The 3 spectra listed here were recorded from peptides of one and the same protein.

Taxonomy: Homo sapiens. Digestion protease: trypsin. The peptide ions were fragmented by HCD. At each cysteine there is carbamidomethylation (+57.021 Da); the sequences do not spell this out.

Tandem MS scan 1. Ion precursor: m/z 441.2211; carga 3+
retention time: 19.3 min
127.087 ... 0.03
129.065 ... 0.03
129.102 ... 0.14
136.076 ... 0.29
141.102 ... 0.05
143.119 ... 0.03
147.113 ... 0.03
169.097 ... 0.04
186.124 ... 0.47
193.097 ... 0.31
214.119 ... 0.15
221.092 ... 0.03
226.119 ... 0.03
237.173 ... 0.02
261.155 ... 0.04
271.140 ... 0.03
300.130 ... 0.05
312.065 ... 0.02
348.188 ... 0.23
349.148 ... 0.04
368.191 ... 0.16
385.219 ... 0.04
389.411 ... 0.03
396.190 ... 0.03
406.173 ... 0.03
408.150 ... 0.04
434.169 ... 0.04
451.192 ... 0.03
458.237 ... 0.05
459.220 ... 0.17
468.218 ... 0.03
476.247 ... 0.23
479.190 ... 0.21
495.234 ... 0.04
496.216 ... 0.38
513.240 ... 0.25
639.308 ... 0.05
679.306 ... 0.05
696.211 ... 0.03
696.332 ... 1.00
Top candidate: NVGANGIGYQSNK 99%
Peak annotations: 696.332 y6 | 186.124 a2 | 496.216 b6-NH3 | 193.097 GY-CO internal | 136.076 imm(Y) | 513.240 b6 | 476.247 y4 | 348.188 y3 | 459.220 y4-NH3 | 214.119 b2 | 129.102 y1-H2O | 679.306 y6-NH3 | 639.308 y5 | 458.237 y4-H2O | 300.130 GANG internal | 495.234 b6-H2O | 261.155 y2 | 349.148 GYQ internal | 221.092 GY internal | 147.113 y1 | 129.065 GA internal | 271.140 b3

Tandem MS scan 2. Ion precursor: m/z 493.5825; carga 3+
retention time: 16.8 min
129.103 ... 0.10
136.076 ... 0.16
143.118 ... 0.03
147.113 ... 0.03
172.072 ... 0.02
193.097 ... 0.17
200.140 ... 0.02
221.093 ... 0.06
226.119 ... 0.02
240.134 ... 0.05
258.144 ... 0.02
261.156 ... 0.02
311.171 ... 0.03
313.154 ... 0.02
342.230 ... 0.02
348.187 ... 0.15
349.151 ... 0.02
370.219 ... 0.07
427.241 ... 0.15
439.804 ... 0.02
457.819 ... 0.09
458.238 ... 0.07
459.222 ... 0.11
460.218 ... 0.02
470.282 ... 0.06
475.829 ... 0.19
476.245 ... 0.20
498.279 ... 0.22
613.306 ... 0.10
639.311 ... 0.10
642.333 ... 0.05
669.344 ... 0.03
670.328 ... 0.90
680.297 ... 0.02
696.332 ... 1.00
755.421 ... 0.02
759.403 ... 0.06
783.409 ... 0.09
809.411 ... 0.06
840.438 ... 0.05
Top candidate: RNVGAN[+0.9840]GIGYQSNK 99%
Peak annotations: 696.332 y6 | 670.328 b7 | 498.279 b5 | 476.245 y4 | 193.097 GY-CO internal | 136.076 imm(Y) | 427.241 b4 | 348.187 y3 | 459.222 y4-NH3 | 613.306 b6 | 129.103 y1-H2O | 639.311 y5 | 783.409 b8 | 370.219 b3 | 458.238 y4-H2O | 221.093 GY internal | 809.411 y7 | 470.282 a5 | 840.438 b9 | 642.333 a7 | 147.113 y1 | 755.421 a8 | 349.151 GYQ internal | 261.156 y2

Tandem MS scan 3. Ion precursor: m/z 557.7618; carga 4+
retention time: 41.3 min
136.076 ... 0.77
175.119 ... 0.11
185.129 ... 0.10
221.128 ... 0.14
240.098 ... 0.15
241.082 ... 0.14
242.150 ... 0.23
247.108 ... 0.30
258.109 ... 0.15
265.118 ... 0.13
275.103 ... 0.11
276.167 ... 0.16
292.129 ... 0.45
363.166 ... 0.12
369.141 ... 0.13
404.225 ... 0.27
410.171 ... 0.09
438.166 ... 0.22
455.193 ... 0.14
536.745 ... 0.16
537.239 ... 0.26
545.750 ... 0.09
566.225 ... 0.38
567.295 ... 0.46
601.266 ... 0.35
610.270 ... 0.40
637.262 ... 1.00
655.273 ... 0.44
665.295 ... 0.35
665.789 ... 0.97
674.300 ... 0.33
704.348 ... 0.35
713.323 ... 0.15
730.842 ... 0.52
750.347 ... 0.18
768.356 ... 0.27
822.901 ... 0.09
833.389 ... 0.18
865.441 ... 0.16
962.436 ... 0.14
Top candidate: EYYQALLQEQEEHYQTR 99%
Peak annotations: 637.262 b5-H2O | 665.789 y10-NH3 2+ | 136.076 imm(Y) | 730.842 y11 2+ | 567.295 y4 | 292.129 YQ internal | 655.273 b5 | 610.270 y9 2+ | 566.225 b4-H2O | 665.295 y10-H2O 2+ | 704.348 y5 | 601.266 y9-H2O 2+ | 674.300 y10 2+ | 768.356 b6 | 404.225 y3 | 537.239 y8-NH3 2+ | 242.150 LQ internal | 438.166 b3-H2O | 833.389 y6 | 750.347 b6-H2O | 276.167 y2 | 536.745 y8-H2O 2+ | 240.098 QE-H2O internal | 258.109 QE internal | 455.193 YYQ internal | 962.436 y7 | 265.118 a2 | 363.166 YQA internal | 175.119 y1 | 275.103 b2-H2O | 185.129 AL internal | 822.901 y13 2+ | 545.750 y8 2+

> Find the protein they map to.
Chondroitin sulfate N-acetylgalactosaminyltransferase 2 (CSGALNACT2, Q8N6G5).

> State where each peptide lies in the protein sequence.
EYYQALLQEQEEHYQTR (55-71), RNVGANGIGYQSNK (100-113), NVGANGIGYQSNK (101-113).

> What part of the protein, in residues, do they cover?
Of 542 residues, they cover 31 (6%).